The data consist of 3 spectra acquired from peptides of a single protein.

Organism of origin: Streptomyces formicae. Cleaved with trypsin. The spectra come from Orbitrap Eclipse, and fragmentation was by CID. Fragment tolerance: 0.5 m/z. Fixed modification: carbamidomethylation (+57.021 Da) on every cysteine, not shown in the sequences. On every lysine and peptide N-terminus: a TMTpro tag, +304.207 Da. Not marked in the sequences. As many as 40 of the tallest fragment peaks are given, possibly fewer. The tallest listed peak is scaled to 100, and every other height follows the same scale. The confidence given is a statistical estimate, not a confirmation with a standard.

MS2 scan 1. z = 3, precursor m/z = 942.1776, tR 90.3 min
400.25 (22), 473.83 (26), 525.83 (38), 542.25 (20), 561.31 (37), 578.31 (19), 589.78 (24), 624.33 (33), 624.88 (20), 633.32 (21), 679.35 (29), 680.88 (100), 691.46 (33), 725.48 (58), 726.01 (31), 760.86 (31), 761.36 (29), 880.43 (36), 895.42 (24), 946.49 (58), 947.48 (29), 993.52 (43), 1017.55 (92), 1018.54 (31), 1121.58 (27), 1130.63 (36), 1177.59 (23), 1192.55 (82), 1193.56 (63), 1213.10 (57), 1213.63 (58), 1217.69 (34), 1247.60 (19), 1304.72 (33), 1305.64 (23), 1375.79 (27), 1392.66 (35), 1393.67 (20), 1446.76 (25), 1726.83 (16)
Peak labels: 400.25 -> y4, 542.25 -> y6 +AA, 679.35 -> y7 +H, 946.49 -> y10 +PAV, 473.83 -> y10++, 1017.55 -> y11 +A, 1130.63 -> y12 +L, 1217.69 -> y13 +S, 1304.72 -> y14 +S, 1375.79 -> y15 +A, 1446.76 -> y16 +A, 880.43 -> b5, 993.52 -> b6 +L, 525.83 -> b7++ +G, 1121.58 -> b8 +A, 561.31 -> b8++, 589.78 -> b9++ +G, 633.32 -> b10++ +S, 725.48 -> b12++ +IA, 760.86 -> b13++ +A, 1177.59 -> b22++, 1213.63 -> b23++ +A, 1247.60 -> b10-H2O, 895.42 -> b16-H2O++, 947.48 -> y10 M+1, 1018.54 -> y11 M+1, 1305.64 -> y14 M+1
Peptide call: ANWGFLGAGSIAASSLAPAVHAAPGAR
Posterior probability: 99%

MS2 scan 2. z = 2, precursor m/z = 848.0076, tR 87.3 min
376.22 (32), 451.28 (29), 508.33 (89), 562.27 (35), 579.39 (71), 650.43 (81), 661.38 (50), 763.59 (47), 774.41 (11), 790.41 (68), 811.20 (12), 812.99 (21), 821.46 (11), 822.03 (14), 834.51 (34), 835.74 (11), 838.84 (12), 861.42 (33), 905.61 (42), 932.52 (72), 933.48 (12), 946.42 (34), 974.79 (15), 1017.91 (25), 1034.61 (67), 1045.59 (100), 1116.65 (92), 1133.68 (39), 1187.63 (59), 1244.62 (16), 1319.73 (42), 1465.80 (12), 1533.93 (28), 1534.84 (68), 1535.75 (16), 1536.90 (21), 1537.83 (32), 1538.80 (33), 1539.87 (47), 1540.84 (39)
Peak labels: 451.28 -> y1 +K, 508.33 -> y2 +G, 579.39 -> y3 +A, 650.43 -> y4 +A, 763.59 -> y5 +L, 834.51 -> y6 +A, 905.61 -> y7 +A, 1034.61 -> y8 +E, 1133.68 -> y9 +V, 1319.73 -> y10 +W, 376.22 -> b1 +A, 562.27 -> b2 +W, 661.38 -> b3 +V, 790.41 -> b4 +E, 861.42 -> b5 +A, 932.52 -> b6 +A, 1045.59 -> b7 +L, 1116.65 -> b8 +A, 1187.63 -> b9 +A, 1244.62 -> b10 +G, 838.84 -> precursor-H2O++, 933.48 -> b6 M+1
Peptide call: AWVEAALAAGK
Posterior probability: 99%

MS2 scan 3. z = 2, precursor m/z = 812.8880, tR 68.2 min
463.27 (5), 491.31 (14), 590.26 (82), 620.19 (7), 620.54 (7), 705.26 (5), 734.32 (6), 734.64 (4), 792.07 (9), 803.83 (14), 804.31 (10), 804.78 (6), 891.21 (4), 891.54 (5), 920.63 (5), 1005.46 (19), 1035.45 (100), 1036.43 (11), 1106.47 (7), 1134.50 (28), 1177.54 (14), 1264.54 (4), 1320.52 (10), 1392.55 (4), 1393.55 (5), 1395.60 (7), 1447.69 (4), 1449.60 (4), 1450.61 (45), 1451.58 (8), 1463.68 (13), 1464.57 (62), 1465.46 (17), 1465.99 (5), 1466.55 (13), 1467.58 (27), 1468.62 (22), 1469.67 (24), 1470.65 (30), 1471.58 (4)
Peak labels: 590.26 -> y6, 705.26 -> y7 +D, 1005.46 -> y9 +NW, 1134.50 -> y10 +E, 491.31 -> b1 +W, 620.19 -> b2 +E, 734.32 -> b3 +N, 920.63 -> b4 +W, 1035.45 -> b5 +D, 1106.47 -> b6 +A, 1177.54 -> b7 +A, 1264.54 -> b8 +S, 1450.61 -> b10 +AD, 463.27 -> a1, 803.83 -> precursor-H2O++, 1036.43 -> b5 M+1, 1451.58 -> b10 M+1
Peptide call: WENWDAASADR
Posterior probability: 99%

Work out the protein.
Oxidoreductase, N-terminal:Oxidoreductase, C-terminal (KY5_0713, A0A291Q1X2).

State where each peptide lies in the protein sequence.
ANWGFLGAGSIAASSLAPAVHAAPGAR (2-28), AWVEAALAAGK (75-85), WENWDAASADR (196-206).

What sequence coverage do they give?
Covered: 49 of 344 residues = 14%.